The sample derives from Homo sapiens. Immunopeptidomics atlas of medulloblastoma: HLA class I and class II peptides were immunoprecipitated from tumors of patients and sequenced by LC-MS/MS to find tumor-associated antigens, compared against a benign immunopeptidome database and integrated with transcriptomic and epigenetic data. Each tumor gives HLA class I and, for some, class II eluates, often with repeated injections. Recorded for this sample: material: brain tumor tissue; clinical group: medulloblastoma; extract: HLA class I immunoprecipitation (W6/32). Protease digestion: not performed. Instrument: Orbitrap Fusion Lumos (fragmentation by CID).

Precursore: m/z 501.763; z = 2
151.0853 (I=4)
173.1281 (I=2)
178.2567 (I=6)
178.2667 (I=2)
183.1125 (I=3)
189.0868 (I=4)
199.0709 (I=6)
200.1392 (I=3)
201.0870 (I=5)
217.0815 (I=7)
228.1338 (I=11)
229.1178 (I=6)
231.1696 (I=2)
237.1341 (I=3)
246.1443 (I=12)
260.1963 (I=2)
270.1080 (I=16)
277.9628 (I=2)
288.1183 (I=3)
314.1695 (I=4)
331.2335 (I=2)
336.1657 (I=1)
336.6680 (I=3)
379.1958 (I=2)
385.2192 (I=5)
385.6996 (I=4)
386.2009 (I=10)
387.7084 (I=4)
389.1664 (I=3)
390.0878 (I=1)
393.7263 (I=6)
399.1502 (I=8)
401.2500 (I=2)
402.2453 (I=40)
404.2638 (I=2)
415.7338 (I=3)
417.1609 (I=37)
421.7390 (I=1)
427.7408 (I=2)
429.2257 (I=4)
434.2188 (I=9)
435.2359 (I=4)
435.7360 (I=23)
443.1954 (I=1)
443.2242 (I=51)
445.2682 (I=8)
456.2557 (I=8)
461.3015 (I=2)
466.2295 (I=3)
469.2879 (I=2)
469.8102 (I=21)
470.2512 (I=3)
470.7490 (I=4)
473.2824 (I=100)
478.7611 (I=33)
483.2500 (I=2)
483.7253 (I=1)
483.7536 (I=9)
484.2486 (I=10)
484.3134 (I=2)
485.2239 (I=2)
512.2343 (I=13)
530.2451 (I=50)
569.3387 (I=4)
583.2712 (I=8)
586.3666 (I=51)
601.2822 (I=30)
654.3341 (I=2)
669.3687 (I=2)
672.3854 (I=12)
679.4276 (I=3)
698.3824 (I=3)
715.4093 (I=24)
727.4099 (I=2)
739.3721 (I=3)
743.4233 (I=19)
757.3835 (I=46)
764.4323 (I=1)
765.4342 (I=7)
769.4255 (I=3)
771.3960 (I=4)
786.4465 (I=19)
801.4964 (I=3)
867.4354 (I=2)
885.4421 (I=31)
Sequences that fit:
  DTAEIARQV (prob. 99%)
Chemical formula: C41H71N13O16
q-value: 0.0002
Protein: Homeobox protein cut-like 1 (CUX1, P39880)
Protein positions: 552-560
Taxon: Homo sapiens
Residues whose order the peaks leave open: D1-T2
Identified fragments: 246.14 y(2), 402.25 y(3), 473.28 y(4), 586.37 y(5), 715.41 y(6), 786.45 y(7), 393.73 y(7)(2+), 217.08 b(2), 288.12 b(3), 417.16 b(4), 530.25 b(5), 601.28 b(6), 757.38 b(7), 379.20 b(7)(2+), 885.44 b(8), 443.22 b(8)(2+), 228.13 y(2)-18, 229.12 y(2)-17, 385.22 y(3)-17, 456.26 y(4)-17, 569.34 y(5)-17, 698.38 y(6)-17, 769.43 y(7)-17, 435.74 y(8)-17(2+), 199.07 b(2)-18, 270.11 b(3)-18, 399.15 b(4)-18, 512.23 b(5)-18, 583.27 b(6)-18, 739.37 b(7)-18, 867.44 b(8)-18, 434.22 b(8)-18(2+), 189.09 a(2), 389.17 a(4), 201.09 internal AE, 314.17 internal AEI, 469.29 internal IARQ